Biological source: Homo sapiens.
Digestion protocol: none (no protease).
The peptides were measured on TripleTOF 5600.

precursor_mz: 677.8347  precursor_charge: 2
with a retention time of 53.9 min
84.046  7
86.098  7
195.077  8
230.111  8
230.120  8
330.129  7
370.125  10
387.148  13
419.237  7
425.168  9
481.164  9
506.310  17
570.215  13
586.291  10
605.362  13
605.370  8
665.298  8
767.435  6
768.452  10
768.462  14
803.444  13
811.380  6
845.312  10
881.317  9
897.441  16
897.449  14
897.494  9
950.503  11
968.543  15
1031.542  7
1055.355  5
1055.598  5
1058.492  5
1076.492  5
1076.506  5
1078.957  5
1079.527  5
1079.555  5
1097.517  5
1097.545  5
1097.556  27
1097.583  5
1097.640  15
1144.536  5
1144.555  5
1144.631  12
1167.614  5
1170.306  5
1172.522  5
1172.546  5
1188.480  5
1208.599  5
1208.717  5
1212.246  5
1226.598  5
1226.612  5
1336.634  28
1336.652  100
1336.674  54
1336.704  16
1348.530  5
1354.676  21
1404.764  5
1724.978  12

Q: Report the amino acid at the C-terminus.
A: The residue is phenylalanine (F).

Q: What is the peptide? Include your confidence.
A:
1. QEEAEYVRALF | probable

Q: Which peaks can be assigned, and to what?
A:
* 506.310 = y4
* 605.370 = y5
* 768.452 = y6
* 897.494 = y7
* 1097.556 = y9
* 1226.612 = y10
* 387.148 = b3
* 1076.506 = b9
* 950.503 = y8-H2O
* 1079.555 = y9-H2O
* 1208.599 = y10-H2O
* 370.125 = b3-NH3
* 570.215 = b5-NH3
* 1058.492 = b9-H2O
* 1172.546 = b10-NH3
* 586.291 = b10-H2O++
* 230.111 = a2
* 1354.676 = p
* 330.129 = internal EEA
* 84.046 = imm. E-H2O
* 86.098 = imm. L/I

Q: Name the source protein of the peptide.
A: Adapter molecule crk (CRK, P46108), residues 131 to 141.

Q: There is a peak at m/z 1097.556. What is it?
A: The peak at m/z 1097.556 belongs to y9, i.e. the last 9 residues (EAEYVRALF), charge 1+.